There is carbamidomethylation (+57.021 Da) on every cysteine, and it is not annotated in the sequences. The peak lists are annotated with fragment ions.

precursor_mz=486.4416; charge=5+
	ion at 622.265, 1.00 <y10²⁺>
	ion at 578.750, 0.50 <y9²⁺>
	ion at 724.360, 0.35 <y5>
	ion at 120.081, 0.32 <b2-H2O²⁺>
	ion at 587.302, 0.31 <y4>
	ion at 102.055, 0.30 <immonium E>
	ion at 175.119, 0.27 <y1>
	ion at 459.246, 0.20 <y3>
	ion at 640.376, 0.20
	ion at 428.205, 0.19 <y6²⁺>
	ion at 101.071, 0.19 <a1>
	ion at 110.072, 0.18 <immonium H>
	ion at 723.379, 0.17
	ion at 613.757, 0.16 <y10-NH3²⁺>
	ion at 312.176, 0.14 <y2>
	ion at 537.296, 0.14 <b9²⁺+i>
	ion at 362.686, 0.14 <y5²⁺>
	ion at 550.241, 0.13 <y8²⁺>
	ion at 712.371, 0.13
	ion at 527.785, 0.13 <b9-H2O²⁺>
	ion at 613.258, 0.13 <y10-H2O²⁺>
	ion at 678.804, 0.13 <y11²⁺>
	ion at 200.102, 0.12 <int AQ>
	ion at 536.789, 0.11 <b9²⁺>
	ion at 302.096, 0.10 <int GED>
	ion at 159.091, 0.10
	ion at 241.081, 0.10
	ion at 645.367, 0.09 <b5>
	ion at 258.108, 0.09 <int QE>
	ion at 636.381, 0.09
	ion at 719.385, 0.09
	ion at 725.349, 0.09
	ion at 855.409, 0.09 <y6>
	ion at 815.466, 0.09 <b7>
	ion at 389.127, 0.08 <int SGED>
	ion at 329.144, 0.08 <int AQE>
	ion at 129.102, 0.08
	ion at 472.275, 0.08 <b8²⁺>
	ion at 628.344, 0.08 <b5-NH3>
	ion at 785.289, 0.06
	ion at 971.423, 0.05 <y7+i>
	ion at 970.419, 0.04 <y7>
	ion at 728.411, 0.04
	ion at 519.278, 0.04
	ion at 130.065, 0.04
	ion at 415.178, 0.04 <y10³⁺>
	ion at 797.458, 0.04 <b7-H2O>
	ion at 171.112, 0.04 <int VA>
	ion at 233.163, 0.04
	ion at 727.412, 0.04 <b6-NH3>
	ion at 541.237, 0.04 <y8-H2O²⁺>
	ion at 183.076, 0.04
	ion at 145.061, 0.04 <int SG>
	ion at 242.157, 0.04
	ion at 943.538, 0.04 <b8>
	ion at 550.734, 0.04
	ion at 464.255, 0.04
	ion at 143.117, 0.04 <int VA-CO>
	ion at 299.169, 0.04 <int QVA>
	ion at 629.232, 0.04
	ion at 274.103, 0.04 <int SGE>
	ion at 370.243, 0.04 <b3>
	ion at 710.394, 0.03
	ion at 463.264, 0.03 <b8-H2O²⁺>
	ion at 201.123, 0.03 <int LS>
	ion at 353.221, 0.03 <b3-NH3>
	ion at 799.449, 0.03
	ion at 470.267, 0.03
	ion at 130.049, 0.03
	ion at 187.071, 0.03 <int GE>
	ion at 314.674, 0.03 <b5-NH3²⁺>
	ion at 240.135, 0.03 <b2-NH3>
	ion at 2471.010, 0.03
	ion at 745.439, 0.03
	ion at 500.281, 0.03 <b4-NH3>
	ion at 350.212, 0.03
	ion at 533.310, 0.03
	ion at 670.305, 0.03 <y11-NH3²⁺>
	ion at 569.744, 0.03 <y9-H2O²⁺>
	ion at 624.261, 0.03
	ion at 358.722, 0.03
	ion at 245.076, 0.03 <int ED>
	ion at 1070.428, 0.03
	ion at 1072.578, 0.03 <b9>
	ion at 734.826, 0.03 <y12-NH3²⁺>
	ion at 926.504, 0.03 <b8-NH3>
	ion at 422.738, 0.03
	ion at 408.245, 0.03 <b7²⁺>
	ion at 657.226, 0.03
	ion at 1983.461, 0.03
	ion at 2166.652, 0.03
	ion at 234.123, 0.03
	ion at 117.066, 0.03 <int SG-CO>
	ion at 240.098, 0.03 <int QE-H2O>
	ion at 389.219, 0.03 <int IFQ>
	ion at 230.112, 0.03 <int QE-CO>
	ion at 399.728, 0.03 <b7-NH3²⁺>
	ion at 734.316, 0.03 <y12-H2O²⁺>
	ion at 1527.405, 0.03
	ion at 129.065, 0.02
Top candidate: QKIFQVAQELSGEDMHQFHR
How sure: very high, 99%
Mass error: -1.5 ppm
Explained intensity: 78%
Bonds covered: 15 of 19
Protein: Translin-associated protein X (TSNAX, Q99598)
Position in protein: 99-118
Neutral mass: 2427.172 Da
Order not shown by the fragments: Q1-I3, F4-Q5, V6-A7

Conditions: The sample comes from Homo sapiens. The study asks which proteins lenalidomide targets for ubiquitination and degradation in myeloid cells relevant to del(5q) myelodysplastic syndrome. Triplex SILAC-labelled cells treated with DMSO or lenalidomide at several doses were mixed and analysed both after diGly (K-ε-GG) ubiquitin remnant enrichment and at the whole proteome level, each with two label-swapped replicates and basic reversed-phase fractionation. Cleavage enzyme: trypsin. Fragmentation was done with HCD.